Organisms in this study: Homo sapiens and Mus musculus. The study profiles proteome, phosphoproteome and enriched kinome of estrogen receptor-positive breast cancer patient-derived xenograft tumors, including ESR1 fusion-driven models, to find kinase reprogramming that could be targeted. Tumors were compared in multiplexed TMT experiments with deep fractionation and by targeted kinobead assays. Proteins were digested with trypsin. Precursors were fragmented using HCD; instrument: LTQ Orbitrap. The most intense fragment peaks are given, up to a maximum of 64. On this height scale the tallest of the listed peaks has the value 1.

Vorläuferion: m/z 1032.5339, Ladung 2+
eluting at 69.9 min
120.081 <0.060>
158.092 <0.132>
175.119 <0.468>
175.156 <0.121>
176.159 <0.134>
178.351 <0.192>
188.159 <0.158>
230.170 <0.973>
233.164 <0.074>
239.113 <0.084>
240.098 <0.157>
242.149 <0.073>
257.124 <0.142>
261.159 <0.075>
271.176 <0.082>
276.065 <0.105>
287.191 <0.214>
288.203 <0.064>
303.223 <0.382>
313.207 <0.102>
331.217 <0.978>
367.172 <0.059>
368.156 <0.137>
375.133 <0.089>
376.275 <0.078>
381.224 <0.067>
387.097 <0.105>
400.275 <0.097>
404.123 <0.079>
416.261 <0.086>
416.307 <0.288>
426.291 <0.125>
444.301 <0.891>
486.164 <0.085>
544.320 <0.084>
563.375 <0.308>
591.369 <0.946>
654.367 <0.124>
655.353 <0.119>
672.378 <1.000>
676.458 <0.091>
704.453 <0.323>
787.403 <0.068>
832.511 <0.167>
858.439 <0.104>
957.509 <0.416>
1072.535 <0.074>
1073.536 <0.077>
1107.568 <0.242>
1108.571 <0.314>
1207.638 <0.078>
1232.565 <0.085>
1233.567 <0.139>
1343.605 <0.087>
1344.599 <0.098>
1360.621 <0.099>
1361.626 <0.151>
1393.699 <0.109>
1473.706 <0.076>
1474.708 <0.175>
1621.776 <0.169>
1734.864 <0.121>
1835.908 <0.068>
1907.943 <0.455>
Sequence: [TMT6plex]-TLFIQC[Carbamidomethyl]DVADQQQLR
P(correct): 0.99
Competing matches: -
Mods: a TMT 6/10/11-plex tag on the N-terminus and carbamidomethylation on C6 | Chemical formula: C86[13C]4H147N24[15N]O28S | Theoretical neutral mass: 2063.0673 Da | Error: -6.8 ppm | Bond coverage: 14 of 14 | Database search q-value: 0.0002 | Protein match: 15-hydroxyprostaglandin dehydrogenase [NAD(+)] (HPGD, P15428) | Measured neutral mass: 2063.053 Da | Order not shown by the fragments: none
Interpreted peaks: immonium F (120.081) | y1-NH3 (158.092) | y1 (175.119) | intact tag (230.170) | LF-CO internal (233.164) | IQ internal (242.149) | QQ internal (257.124) | LF internal (261.159) | y2-NH3 (271.176) | C[Carbamidomethyl]D internal (276.065) | y2 (288.203) | a1 (303.223) | b1 (331.217) | C[Carbamidomethyl]DV internal (375.133) | QC[Carbamidomethyl]D internal (404.123) | y3 (416.261) | a2 (416.307) | b2-H2O (426.291) | b2 (444.301) | y4 (544.320) | a3 (563.375) | b3 (591.369) | y5-NH3 (655.353) | y5 (672.378) | a4 (676.458) | b4 (704.453) | y6 (787.403) | b5 (832.511) | y7 (858.439) | y8 (957.509) | y9 (1072.535) | y9 13C (1073.536) | b7 (1107.568) | b7 13C (1108.571) | y10 (1232.565) | y11-NH3 (1343.605) | y11-NH3 13C (1344.599) | y11 (1360.621) | y11 13C (1361.626) | y12 (1473.706)